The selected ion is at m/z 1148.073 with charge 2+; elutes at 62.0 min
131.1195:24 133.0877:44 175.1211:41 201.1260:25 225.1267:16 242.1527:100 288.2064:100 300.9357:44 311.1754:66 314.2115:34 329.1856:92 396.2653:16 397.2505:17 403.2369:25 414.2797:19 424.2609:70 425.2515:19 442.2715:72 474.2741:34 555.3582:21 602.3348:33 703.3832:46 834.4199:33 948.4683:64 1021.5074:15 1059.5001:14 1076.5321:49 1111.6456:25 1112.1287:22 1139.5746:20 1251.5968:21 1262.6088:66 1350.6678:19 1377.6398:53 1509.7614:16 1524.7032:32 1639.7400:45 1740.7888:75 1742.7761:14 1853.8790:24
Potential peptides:
* IQSLITDFDWQNMTQADLR	very high
Modified residues: none
Calculated mass: 2294.1001 Da
Intensity explained: 80%
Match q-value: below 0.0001
Protein: Class I SAM-dependent methyltransferase (KII88_02325, A0AB35FY10)
Protein's organism: Leuconostoc gelidum
Peak identities: 175.12 (y1+), 201.13 (int SL), 225.13 (b2-NH3+), 242.15 (b2+), 288.21 (y2+), 311.18 (b3-H2O+), 314.21 (int SLI), 329.19 (b3+), 403.24 (y3+), 414.28 (a4+), 424.26 (b4-H2O+), 442.27 (b4+), 474.27 (y4+), 555.36 (b5+), 602.33 (y5+), 703.38 (y6+), 834.42 (y7+), 948.47 (y8+), 1059.50 (y9-NH3+), 1076.53 (y9+), 1262.61 (y10+), 1377.64 (y11+), 1524.70 (y12+), 1639.74 (y13+), 1740.79 (y14+), 1853.88 (y15+)

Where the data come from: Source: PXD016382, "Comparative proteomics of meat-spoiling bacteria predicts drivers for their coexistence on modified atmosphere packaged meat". Conditions of this sample: material: bacterial cells; medium: meat simulation medium; time: exponential growth phase. The sample was digested using trypsin. For these measurements the instrument was Q Exactive HF-X and fragmentation was done by HCD.